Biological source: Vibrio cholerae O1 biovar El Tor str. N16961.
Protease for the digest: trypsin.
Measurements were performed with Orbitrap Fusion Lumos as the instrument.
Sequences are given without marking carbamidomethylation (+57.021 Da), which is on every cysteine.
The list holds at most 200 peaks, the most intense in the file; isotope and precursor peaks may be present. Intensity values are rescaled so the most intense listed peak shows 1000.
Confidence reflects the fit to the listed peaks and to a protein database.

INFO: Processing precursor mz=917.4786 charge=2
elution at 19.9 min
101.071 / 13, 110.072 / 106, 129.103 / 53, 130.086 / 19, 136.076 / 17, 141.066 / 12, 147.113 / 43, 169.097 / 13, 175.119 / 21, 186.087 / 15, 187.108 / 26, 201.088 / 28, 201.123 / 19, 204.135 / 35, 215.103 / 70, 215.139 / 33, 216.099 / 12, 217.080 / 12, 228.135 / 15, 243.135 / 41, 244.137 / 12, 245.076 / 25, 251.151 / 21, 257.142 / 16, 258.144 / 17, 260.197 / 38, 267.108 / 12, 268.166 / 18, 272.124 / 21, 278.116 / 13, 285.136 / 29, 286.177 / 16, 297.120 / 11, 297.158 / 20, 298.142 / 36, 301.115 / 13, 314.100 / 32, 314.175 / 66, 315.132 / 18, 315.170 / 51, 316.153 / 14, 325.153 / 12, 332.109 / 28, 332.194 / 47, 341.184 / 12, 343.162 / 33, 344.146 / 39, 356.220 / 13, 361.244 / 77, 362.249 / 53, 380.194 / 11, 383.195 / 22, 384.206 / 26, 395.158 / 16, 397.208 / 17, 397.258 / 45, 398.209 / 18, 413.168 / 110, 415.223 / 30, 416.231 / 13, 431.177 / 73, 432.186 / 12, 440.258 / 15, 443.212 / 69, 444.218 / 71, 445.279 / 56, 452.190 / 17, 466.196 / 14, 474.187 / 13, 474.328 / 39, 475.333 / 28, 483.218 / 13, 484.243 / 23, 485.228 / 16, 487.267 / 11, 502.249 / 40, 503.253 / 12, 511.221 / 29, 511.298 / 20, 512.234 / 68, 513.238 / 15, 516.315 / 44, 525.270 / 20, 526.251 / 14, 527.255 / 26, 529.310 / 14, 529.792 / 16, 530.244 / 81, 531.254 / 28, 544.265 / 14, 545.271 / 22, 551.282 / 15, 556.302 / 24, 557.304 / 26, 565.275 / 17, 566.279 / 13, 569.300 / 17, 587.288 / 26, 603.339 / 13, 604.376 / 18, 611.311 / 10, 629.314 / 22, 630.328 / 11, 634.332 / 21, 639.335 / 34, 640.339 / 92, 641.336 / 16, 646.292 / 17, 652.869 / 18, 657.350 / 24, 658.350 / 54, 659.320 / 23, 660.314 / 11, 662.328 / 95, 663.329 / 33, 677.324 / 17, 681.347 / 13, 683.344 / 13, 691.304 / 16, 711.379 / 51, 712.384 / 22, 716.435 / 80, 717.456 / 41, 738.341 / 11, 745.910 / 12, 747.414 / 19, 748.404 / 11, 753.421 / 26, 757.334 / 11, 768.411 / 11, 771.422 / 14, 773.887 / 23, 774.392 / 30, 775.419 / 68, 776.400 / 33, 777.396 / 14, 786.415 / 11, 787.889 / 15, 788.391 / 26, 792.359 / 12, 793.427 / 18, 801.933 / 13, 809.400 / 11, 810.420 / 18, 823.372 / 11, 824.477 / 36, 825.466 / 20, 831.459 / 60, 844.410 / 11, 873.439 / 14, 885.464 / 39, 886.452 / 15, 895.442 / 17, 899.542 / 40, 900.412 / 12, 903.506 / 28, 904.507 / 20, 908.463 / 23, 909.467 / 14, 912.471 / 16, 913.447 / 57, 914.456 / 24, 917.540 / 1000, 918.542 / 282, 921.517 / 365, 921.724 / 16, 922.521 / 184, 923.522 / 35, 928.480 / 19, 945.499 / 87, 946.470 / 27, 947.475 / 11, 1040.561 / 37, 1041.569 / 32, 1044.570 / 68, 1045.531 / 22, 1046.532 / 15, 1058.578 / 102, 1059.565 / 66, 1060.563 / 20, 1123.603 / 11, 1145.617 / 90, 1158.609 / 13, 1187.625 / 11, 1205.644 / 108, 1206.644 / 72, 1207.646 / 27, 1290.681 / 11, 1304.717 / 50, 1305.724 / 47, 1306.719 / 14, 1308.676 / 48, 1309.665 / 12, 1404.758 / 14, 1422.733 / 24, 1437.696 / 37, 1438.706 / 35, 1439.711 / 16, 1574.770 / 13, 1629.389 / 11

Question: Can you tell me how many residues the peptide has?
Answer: Residue count: 16.

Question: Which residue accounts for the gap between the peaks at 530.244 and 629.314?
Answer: The spacing comes out at 99.070. That corresponds to valine (V), residue mass 99.068.

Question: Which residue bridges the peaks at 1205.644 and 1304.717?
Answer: Here the gap is 99.073, a match for valine (V) with its residue mass of 99.068.

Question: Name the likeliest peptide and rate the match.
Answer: VDESVVFHPLGQEHIK, 0.99

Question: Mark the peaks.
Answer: 101.071: imm(Q); 110.072: imm(H); 129.103: y1-H2O; 130.086: y1-NH3; 147.113: y1; 187.108: a2; 215.103: b2; 260.197: y2; 268.166: internal PLG; 286.177: internal SVV; 297.120: internal GQE-H2O; 314.100: internal DES-H2O; 315.132: internal GQE; 316.153: a3; 332.109: internal DES; 344.146: b3; 380.194: internal EHI; 384.206: internal VFH; 397.258: y3; 413.168: b4-H2O; 431.177: b4; 452.190: internal GQEH; 502.249: a5; 503.253: a5 13C; 512.234: b5-H2O; 513.238: b5-H2O 13C; 525.270: internal PLGQE; 529.792: y9^2; 530.244: b5; 611.311: b6-H2O; 629.314: b6; 652.869: y11^2; 662.328: internal PLGQEH; 663.329: internal PLGQEH 13C; 711.379: y6; 712.384: y6 13C; 745.910: y13^2; 787.889: b14^2; 788.391: b14^2 13C; 824.477: y7; 895.442: b8-H2O; 903.506: y8-H2O; 904.507: y8-H2O 13C; 908.463: parent-H2O^2; 913.447: b8; 914.456: b8 13C; 921.517: y8; 922.521: y8 13C; 923.522: y8 13C2; 1040.561: y9-H2O; 1041.569: y9-H2O 13C; 1058.578: y9; 1187.625: y10-H2O; 1205.644: y10; 1206.644: y10 13C; 1207.646: y10 13C2; 1304.717: y11; 1305.724: y11 13C; 1306.719: y11 13C2; 1308.676: b12; 1437.696: b13; 1438.706: b13 13C; 1439.711: b13 13C2; 1574.770: b14
Likely also present: AGVDANYTVNDSLALQGK/2 at m/z 918.46, with 204.135: y2; 228.135: b3; 332.194: y3; 343.162: b4; 445.279: y4; 516.315: y5; 691.304: b7; 716.435: y7; 792.359: b8; 831.459: y8; 945.499: y9; 1044.570: y10; 1145.617: y11; 1422.733: y13